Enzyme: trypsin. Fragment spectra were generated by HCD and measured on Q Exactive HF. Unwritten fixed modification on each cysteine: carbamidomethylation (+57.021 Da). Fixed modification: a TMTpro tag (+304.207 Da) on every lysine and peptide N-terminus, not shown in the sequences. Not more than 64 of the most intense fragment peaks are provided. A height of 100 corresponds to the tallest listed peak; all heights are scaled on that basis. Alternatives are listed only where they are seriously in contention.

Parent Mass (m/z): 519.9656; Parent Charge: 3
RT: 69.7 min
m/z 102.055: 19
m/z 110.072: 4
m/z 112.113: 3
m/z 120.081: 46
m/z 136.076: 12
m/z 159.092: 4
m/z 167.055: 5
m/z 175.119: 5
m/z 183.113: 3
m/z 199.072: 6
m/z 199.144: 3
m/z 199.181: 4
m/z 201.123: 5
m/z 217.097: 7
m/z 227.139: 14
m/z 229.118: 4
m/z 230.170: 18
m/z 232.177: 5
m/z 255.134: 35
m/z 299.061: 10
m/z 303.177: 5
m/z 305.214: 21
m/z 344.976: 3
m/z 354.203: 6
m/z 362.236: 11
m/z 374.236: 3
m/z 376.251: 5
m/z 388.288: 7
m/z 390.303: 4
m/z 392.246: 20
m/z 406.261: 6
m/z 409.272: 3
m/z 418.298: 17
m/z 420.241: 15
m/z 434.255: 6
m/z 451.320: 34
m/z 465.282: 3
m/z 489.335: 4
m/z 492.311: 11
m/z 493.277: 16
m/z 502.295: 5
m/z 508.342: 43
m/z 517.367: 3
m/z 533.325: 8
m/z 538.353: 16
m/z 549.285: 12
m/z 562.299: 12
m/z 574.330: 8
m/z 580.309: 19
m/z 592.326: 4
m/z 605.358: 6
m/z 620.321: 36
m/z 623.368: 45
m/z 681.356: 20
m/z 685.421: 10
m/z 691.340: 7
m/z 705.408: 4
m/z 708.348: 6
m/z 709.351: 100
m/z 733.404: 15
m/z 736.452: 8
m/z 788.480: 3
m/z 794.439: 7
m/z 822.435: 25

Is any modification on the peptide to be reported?
Negative.

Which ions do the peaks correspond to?
y1 +K (451.320) | y2 +G (508.342) | y3 +D (623.368) | y4 +L (736.452) | b1 +G (362.236) | b2 +M (493.277) | b3 +S (580.309) | b4 +E (709.351) | b5 +L (822.435) | y3-H2O (605.358) | b3-H2O (562.299) | b4-H2O (691.340) | a2 (465.282) | a4 (681.356) | a5 (794.439) | int. LD-CO (201.123) | int. LD (229.118) | imm E (102.055) | whole tag (305.214)

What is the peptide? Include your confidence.
1. GMSELLDGK 99%

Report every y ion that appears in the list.
y1, y2, y3 and y4.

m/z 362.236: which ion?
The m/z 362.236 peak is b1, meaning the first residue (G), charge 1+.

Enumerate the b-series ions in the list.
b1, b2, b3, b4 and b5.